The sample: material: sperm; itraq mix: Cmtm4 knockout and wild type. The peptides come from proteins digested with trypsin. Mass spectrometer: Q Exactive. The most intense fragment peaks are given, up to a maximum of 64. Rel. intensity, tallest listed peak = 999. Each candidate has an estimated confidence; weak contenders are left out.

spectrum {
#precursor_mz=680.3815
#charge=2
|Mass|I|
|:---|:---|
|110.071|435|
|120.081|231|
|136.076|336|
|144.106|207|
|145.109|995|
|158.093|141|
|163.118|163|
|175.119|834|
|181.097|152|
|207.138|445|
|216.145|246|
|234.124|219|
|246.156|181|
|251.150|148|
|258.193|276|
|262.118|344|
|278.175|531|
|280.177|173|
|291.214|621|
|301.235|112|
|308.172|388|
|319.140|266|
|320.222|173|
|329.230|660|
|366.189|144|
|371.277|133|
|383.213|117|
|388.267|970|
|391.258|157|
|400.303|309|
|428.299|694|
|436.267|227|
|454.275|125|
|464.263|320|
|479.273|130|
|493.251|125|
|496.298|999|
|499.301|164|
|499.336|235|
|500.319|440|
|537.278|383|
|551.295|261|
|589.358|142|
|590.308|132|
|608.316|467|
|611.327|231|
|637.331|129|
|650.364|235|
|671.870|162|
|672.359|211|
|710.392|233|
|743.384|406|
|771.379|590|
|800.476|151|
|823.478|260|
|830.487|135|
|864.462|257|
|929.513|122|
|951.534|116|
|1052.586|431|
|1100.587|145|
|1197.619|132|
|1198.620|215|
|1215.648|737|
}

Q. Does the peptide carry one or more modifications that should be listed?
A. Yes, it bears an iTRAQ 4-plex tag on the N-terminus.

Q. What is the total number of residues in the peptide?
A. Residue count: 10.

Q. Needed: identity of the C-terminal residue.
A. Arginine (R).

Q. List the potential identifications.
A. [+144.1021]-YTQLVDLHAR (prob. 0.99)

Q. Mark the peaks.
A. {"175.119": "y1", "246.156": "y2", "383.213": "y3", "496.298": "y4", "611.327": "y5", "710.392": "y6", "823.478": "y7", "951.534": "y8", "1052.586": "y9", "308.172": "b1", "537.278": "b3", "650.364": "b4", "864.462": "b6", "158.093": "y1-NH3", "366.189": "y3-NH3", "479.273": "y4-NH3", "280.177": "a1", "671.870": "p-NH3++", "110.071": "immonium H", "136.076": "immonium Y", "145.109": "tag ion"}